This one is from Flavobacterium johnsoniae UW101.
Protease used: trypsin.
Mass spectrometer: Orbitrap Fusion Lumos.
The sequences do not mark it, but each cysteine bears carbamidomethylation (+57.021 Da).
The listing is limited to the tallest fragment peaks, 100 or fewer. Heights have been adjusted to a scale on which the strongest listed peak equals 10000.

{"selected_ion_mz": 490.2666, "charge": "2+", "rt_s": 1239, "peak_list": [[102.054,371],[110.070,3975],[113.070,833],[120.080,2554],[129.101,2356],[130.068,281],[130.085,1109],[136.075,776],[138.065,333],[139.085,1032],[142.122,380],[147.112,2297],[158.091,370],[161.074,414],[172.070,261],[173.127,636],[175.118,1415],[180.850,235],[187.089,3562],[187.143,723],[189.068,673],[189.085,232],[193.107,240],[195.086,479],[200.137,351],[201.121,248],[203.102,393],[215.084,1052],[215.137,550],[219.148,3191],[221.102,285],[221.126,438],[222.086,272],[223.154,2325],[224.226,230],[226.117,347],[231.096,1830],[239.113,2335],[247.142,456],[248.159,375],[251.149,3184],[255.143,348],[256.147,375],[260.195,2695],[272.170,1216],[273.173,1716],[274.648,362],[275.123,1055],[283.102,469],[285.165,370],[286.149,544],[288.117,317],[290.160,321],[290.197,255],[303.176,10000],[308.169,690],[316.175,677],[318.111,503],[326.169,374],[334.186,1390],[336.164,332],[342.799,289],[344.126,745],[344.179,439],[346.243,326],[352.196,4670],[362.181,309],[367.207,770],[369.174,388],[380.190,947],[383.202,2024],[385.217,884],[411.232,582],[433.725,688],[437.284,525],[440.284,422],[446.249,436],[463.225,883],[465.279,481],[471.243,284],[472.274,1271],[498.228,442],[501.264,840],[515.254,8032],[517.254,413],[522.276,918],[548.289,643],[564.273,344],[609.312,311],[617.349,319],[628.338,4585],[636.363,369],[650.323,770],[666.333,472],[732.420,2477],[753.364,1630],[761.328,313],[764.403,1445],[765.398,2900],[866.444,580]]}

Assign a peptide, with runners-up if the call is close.
ITHLPDQR
Conf.: very high, 99%

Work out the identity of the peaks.
m/z 175.118: y1+
m/z 303.176: y2+
m/z 515.254: y4+
m/z 628.338: y5+
m/z 765.398: y6+
m/z 383.202: y6++
m/z 866.444: y7+
m/z 433.725: y7++
m/z 215.137: b2+
m/z 352.196: b3+
m/z 465.279: b4+
m/z 158.091: y1-NH3+
m/z 285.165: y2-H2O+
m/z 286.149: y2-NH3+
m/z 498.228: y4-NH3+
m/z 334.186: b3-H2O+
m/z 187.143: a2+
m/z 437.284: a4+
m/z 326.169: LPD internal
m/z 463.225: HLPD internal
m/z 110.070: immonium H

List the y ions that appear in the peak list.
y1, y2, y4, y5, y6 and y7.

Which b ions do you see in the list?
b2, b3 and b4.

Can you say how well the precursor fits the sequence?
m/z (calc) = 490.2696; error = -6.2 ppm.

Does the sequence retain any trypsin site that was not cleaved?
Missed cleavages: none.